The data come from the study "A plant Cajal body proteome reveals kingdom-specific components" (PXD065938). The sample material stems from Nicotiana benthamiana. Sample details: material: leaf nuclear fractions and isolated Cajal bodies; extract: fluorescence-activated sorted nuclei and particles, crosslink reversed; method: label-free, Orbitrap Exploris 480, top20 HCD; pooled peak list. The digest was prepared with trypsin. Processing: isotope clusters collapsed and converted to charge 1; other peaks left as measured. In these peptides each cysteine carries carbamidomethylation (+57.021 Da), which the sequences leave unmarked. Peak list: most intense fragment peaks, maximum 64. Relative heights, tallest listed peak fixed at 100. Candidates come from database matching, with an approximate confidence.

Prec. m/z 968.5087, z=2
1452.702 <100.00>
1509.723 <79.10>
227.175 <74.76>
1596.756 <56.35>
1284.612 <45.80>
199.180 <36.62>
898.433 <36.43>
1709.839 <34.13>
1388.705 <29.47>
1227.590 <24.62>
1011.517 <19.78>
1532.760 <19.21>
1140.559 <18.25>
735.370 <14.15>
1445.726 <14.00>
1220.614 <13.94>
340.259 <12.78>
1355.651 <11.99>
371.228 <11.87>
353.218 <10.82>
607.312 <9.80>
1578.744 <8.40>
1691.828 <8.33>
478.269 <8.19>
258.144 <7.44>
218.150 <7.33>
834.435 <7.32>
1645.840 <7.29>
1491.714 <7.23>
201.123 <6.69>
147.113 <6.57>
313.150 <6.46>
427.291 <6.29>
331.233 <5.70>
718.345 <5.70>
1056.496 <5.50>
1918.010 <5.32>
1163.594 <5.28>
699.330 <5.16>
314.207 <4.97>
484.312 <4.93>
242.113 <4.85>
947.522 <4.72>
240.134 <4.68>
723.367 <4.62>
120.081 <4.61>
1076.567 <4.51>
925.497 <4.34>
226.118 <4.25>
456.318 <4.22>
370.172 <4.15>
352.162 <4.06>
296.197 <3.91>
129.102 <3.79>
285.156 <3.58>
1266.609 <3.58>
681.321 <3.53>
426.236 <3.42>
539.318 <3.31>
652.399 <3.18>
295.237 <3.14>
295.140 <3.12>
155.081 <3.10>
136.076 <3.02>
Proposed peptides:
* ILLSGPAGSEIYQEM(+15.99)LAK	very strong, 99%
Precursor error: +0.3 ppm | Backbone bonds with an ion: 16 of 17 | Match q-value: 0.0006 | Neutral mass: 1935.003 Da
Annotated peaks: y1-H2O = 129.102; imm Y = 136.076; y1 = 147.113; internal-GP = 155.081; a2 = 199.180; y2-NH3 = 201.123; y2 = 218.150; internal-GPA = 226.118; b2 = 227.175; internal-LSG-H2O = 240.134; internal-SGP = 242.113; internal-LSG = 258.144; internal-SGPA = 313.150; y3-NH3 = 314.207; y3 = 331.233; b3 = 340.259; internal-LLSG = 371.228; b4 = 427.291; a5 = 456.318; y4 = 478.269; b5 = 484.312; y5 = 607.312; b7 = 652.399; y6-NH3 = 718.345; y6 = 735.370; y7-CH4SO = 834.435; y7 = 898.433; b10 = 925.497; y8-CH4SO = 947.522; y8 = 1011.517; y9-CH4SO = 1076.567; y9 = 1140.559; y10-CH4SO = 1163.594; y11-CH4SO = 1220.614; y10 = 1227.590; y11-H2O = 1266.609; y11 = 1284.612; y12 = 1355.651; y13-CH4SO = 1388.705; y14-CH4SO = 1445.726; y13 = 1452.702; y14-H2O = 1491.714; y14 = 1509.723; y15-CH4SO = 1532.760; y15-H2O = 1578.744; y15 = 1596.756; y16-CH4SO = 1645.840; y16-H2O = 1691.828; y16 = 1709.839